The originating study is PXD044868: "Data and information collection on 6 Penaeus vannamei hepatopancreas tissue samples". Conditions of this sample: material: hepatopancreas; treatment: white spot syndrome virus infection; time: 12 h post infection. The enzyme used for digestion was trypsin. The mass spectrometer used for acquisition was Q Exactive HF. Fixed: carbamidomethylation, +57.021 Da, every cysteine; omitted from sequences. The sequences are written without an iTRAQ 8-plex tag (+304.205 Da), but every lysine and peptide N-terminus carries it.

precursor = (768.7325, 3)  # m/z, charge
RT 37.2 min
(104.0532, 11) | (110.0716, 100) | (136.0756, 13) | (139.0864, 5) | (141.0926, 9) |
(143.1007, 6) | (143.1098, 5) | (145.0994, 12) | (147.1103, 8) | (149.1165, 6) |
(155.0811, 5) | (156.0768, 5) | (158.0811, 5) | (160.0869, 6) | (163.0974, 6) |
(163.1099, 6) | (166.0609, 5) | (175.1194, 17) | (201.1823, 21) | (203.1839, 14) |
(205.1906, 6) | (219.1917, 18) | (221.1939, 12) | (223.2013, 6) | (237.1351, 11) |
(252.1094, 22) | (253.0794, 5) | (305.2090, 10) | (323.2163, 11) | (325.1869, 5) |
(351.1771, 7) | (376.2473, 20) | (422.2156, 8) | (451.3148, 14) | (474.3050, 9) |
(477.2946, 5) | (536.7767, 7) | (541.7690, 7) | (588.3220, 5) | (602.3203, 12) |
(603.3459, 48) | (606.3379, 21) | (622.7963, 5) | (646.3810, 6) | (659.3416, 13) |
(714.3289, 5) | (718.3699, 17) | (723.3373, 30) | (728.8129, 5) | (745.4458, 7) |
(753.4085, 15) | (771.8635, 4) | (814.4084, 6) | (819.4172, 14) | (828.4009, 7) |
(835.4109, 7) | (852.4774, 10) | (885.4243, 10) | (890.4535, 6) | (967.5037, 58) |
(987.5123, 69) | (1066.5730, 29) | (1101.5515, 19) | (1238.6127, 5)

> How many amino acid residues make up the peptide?
18 amino acid residues.

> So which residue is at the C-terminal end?
Arginine, symbol R.

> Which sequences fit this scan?
1) ATEFVDVHNPATN(+0.98)EVVTR, probability 0.99

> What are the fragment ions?
175.1194  y1
474.3050  y4
603.3459  y5
718.3699  y6
819.4172  y7
890.4535  y8
987.5123  y9
1101.5515  y10
1238.6127  y11
376.2473  b1
477.2946  b2
606.3379  b3
753.4085  b4
852.4774  b5
967.5037  b6
1066.5730  b7
602.3203  b8++
659.3416  b9++
351.1771  y6-NH3++
588.3220  b3-H2O
237.1351  internal VH
252.1094  internal HN
110.0716  immonium H

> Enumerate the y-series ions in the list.
y1, y4, y5, y6, y7, y8, y9, y10 and y11.

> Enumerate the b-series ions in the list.
b1, b2, b3, b4, b5, b6, b7, b8 and b9.

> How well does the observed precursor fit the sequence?
Calculated m/z 768.7306 implies an error of +2.4 ppm.